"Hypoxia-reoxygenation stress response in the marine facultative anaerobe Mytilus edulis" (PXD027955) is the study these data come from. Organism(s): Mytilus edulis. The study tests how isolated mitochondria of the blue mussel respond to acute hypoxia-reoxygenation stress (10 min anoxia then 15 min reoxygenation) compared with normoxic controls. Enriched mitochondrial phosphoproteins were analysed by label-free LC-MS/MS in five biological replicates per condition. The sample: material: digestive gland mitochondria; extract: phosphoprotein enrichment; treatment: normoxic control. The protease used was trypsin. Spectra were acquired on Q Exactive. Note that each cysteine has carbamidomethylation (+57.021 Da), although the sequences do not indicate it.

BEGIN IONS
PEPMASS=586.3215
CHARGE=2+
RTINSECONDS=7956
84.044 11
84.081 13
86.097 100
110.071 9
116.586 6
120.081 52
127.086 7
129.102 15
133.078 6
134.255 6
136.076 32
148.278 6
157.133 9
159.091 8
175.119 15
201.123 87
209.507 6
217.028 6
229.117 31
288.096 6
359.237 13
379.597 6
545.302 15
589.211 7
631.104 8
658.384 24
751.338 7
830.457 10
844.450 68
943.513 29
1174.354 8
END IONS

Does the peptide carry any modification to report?
No modifications to list.

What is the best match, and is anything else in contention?
* DLVGELADAIR [confident, 99%]

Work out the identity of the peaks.
| m/z | ion |
|---|---|
| 84.044 | Imm-E-H2O |
| 86.097 | Imm-L/I |
| 175.119 | y1 |
| 201.123 | a2 |
| 229.117 | b2 |
| 359.237 | y3 |
| 545.302 | y5 |
| 658.384 | y6 |
| 844.450 | y8 |
| 943.513 | y9 |

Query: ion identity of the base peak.
The identity of the m/z 86.097 peak is Imm-L/I: the immonium ion of leucine or isoleucine.

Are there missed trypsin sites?
No.

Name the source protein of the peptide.
alpha-L-fucosidase (MEDL_59977, A0A8S3UQZ2), residues 146 to 156; it is shared, with other genes numbering 2.